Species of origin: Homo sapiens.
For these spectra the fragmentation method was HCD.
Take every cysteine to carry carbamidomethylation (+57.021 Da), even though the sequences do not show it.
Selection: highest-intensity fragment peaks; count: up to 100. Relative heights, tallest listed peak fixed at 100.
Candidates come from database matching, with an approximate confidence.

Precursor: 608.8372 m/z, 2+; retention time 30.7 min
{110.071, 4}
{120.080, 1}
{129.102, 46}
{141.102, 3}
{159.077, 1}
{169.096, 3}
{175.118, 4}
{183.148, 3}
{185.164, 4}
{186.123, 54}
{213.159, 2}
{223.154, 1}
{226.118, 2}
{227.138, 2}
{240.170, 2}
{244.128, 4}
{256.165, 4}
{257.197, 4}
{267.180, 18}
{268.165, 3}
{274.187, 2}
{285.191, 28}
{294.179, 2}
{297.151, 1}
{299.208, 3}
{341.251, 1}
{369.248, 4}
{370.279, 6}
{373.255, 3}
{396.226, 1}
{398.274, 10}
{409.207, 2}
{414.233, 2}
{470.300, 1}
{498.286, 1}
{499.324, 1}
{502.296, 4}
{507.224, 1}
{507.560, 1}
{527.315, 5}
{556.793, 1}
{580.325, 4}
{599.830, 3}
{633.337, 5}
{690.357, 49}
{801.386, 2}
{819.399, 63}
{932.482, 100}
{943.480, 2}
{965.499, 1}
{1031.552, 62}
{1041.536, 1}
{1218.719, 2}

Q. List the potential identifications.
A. GKVLEGMEVVR (99%)

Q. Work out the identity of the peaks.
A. 169.096 [b2-17]; 175.118 [y1]; 185.164 [internal VL-28]; 186.123 [b2]; 213.159 [internal VL]; 257.197 [a3]; 267.180 [b3-18]; 268.165 [b3-17]; 274.187 [y2]; 285.191 [b3]; 341.251 [internal KVL]; 370.279 [a4]; 373.255 [y3]; 398.274 [b4]; 499.324 [a5]; 502.296 [y4]; 527.315 [b5]; 580.325 [y10^2+]; 599.830 [precursor-18^2+]; 633.337 [y5]; 690.357 [y6]; 801.386 [y7-18]; 819.399 [y7]; 932.482 [y8]; 943.480 [b9]; 1031.552 [y9]

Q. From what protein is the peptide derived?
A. Peptidyl-prolyl cis-trans isomerase B (PPIB, P23284), residues 170 to 180.

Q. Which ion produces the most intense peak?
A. Peak m/z 932.482 -> y8: the last 8 residues (LEGMEVVR), charge 1+.

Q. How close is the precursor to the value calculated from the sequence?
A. The theoretical m/z is 608.8395, which gives an error of -3.9 ppm.

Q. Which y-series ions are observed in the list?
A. y1, y2, y3, y4, y5, y6, y7, y8, y9 and y10.